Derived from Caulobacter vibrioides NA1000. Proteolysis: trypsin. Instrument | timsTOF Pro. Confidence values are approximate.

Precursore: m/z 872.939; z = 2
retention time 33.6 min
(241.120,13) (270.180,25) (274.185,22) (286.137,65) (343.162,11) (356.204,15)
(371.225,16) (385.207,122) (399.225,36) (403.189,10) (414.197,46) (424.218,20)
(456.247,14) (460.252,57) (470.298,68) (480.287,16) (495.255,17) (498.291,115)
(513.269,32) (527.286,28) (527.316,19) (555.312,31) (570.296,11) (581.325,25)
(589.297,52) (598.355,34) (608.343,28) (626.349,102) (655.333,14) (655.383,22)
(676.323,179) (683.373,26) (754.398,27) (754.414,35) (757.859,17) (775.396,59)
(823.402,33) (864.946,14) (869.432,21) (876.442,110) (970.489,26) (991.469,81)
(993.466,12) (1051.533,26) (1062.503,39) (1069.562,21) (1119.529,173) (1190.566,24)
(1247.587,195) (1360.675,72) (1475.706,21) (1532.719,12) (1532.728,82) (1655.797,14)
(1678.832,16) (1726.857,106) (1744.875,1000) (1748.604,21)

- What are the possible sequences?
  VLGDLGAGADTVSEGEVR (99%)

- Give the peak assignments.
  1744.88 (prec) | 1247.59 (y13) | 676.32 (y6) | 1119.53 (y11) | 385.21 (b4) | 498.29 (b5) | 876.44 (y8) | 626.35 (b7) | 991.47 (y9) | 1360.68 (y14) | 470.30 (a5) | 286.14 (int(LGD)) | 775.40 (y7) | 460.25 (y4) | 589.30 (y5) | 1062.50 (y10) | 399.23 (int(LGDL)) | 754.41 (b9) | 598.36 (a7) | 823.40 (y17^2) | 555.31 (b6) | 608.34 (b7-H2O) | 970.49 (b11) | 683.37 (b8) | 1051.53 (b12-H2O) | 270.18 (b3) | 1190.57 (y12) | 274.19 (y2) | 1475.71 (y15) | 1069.56 (b12) | 869.43 (b10) | 527.32 (a6) | 757.86 (y16-H2O^2) | 480.29 (b5-H2O) | 1532.72 (y16) | 343.16 (int(GDLG))

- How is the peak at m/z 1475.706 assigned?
  Ion: y15. m/z: 1475.706. Corresponds to the last 15 residues (DLGAGADTVSEGEVR), charge 1+.

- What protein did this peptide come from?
  Diaminopimelate decarboxylase (lysA, A0A0H3C9G7), residues 73 to 90.